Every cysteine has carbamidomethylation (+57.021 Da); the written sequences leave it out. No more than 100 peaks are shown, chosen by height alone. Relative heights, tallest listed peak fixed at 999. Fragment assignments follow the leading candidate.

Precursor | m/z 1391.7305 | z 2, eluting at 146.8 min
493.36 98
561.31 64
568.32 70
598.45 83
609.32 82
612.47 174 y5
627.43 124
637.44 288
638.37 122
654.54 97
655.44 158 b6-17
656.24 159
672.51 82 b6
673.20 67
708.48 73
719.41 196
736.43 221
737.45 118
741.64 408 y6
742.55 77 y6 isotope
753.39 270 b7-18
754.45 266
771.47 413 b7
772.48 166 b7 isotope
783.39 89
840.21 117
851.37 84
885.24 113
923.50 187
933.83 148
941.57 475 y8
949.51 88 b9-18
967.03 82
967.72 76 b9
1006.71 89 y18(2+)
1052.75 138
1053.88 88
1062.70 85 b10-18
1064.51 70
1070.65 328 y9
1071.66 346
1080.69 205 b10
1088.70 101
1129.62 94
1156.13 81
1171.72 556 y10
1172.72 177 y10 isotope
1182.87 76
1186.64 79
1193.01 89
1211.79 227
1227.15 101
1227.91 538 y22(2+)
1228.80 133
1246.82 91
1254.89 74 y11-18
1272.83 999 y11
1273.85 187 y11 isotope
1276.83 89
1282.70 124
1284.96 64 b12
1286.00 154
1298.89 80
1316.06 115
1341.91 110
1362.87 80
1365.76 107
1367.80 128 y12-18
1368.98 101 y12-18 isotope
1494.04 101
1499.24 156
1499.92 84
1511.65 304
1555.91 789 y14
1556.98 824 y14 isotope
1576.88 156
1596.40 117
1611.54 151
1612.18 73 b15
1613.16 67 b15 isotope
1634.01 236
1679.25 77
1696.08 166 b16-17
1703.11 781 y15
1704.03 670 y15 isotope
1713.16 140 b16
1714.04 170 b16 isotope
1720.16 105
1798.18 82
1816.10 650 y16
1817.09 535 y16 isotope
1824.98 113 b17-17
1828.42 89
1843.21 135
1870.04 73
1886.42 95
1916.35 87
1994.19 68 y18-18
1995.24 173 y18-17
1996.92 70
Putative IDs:
  VNDQTNVPVIFGILTTESIEQAVER(+10)	0.99
Modifications: a heavy SILAC label on R25; Monoisotopic mass: 2781.4424 Da; Matched intensity: 59%; Protein match: 6,7-dimethyl-8-ribityllumazine synthase (ribH, A6QHU9); Measured neutral mass: 2781.446 Da

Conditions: Source species: Staphylococcus aureus subsp. aureus str. Newman. enzyme=trypsin. The fragmentation method was CID. The fragment scans are low resolution (about ±0.5 m/z).